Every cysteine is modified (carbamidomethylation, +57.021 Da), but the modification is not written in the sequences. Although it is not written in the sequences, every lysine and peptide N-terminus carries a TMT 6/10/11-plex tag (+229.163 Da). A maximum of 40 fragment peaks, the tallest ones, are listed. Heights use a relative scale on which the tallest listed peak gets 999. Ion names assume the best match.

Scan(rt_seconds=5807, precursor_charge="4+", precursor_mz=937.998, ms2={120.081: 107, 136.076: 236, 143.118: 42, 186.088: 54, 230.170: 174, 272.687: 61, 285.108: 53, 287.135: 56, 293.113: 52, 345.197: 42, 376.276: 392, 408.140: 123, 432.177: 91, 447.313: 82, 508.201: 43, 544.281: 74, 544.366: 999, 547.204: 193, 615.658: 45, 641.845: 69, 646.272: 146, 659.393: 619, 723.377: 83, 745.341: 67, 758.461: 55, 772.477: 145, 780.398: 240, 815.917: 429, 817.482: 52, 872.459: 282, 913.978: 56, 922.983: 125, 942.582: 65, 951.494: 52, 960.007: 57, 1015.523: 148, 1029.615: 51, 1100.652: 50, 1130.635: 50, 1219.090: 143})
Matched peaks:
- y1, 376.28
- y2, 447.31
- y3, 544.37
- y3²⁺, 272.69
- y4, 659.39
- y5, 772.48
- y7, 942.58
- y8, 1029.62
- y9, 1100.65
- b1, 345.20
- b3, 817.48
- b7²⁺, 641.85
- b8²⁺, 723.38
- b9²⁺, 780.40
- b10²⁺, 815.92
- b11²⁺, 872.46
- b12²⁺, 922.98
- b13²⁺, 951.49
- b14²⁺, 1015.52
- b17²⁺, 1219.09
- b12-H2O²⁺, 913.98
- int NA, 186.09
- int TGQ, 287.14
- int YE, 293.11
- int YED, 408.14
- F immonium, 120.08
- Y immonium, 136.08
- tag ion, 230.17
Likeliest peptide: DKDFNFGYNALTGQYEDLVASGILDPAK
Estimated probability: 0.99
Mods: only the fixed ones; Calculated monoisotopic mass: 3747.9604 Da; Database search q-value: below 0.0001; Protein: Chaperonin GroEL 2 (groEL2, Q5N3T6); Protein positions: 472-499; Taxon: Synechococcus sp.; Neutral mass: 3747.963 Da; Residues whose order the peaks leave open: K2-D3, F4-G7, Y15-D17, L18-V19, G22-I23

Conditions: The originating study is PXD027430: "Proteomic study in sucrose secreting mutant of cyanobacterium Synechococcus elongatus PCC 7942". Source organism: Synechococcus elongatus PCC 7942 = FACHB-805. Proteolysis: trypsin. Spectrometer: Q Exactive HF.